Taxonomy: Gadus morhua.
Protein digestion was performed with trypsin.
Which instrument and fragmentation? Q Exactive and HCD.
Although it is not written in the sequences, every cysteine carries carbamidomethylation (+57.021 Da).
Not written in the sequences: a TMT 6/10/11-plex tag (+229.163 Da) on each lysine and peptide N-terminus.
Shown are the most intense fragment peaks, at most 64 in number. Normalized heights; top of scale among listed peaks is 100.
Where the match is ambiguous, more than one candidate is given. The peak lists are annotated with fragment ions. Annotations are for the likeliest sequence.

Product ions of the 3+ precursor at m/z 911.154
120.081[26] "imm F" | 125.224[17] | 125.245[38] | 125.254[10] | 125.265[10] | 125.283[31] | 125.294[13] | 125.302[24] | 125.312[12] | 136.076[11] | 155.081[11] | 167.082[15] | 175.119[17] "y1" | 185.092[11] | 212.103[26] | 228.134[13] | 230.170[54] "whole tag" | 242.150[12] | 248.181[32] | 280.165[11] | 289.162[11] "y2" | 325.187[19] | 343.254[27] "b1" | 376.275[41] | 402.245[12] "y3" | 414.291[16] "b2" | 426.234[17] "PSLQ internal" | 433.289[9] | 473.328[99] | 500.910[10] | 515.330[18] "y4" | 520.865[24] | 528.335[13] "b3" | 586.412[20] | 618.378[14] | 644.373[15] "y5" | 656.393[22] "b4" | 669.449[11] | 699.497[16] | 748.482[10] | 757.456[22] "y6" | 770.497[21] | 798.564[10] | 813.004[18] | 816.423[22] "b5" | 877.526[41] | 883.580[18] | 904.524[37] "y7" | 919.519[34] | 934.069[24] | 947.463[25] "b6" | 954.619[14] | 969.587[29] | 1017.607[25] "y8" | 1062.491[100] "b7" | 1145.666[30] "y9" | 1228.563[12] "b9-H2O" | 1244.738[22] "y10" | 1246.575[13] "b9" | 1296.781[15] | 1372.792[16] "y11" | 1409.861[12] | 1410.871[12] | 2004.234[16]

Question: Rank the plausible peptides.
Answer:
#1 IANQCMDPSLQVQLFIEILNR (very strong, 99%)

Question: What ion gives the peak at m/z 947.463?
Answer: Peak at m/z 947.463, assigned b6: the first 6 residues (IANQCM), charge 1+.